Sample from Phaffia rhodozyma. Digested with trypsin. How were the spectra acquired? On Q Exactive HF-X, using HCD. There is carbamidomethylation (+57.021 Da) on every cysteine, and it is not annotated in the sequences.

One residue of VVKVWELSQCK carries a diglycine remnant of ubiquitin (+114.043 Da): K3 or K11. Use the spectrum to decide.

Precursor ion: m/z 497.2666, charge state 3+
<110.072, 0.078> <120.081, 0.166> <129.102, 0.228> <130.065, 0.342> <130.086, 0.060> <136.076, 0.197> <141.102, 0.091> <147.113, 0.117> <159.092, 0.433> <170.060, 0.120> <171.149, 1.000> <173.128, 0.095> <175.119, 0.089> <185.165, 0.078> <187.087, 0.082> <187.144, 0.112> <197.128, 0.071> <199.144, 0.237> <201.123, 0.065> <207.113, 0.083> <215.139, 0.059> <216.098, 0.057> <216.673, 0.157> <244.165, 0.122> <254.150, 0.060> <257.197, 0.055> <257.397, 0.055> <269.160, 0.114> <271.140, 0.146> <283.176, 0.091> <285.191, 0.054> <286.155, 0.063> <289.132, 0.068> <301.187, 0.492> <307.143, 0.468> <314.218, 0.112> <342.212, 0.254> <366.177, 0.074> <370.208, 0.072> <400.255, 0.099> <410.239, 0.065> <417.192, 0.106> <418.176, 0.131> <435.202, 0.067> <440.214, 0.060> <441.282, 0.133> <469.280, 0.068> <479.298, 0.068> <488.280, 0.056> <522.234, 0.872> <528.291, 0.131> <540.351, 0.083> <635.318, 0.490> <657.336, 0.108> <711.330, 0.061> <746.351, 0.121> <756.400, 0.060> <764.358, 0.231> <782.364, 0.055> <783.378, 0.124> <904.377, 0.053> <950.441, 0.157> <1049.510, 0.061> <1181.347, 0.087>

K3 is the site: VVK[GG]VWELSQCK. For y2 at 307.143, y4 at 522.234 and y5 at 635.318, K3 gives a match and placement on K11 gives none.

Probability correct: 0.99
Interpreted peaks: 171.149 [a2], 522.234 [y4], 635.318 [y5], 307.143 [y2], 159.092 [imm. W], 342.212 [VK[GG] internal], 199.144 [b2], 764.358 [y6], 129.102 [y1-H2O], 950.441 [y7], 441.282 [b3], 418.176 [y3-NH3], 528.291 [K[GG]VW internal], 746.351 [y6-H2O], 147.113 [y1], 314.218 [VK[GG]-CO internal], 657.336 [K[GG]VWE internal], 417.192 [y3-H2O], 173.128 [LS-CO internal], 540.351 [b4], 289.132 [y2-H2O], 435.202 [y3], 201.123 [LS internal], 286.155 [VW internal], 1049.510 [y8], 130.086 [y1-NH3], 216.098 [SQ internal]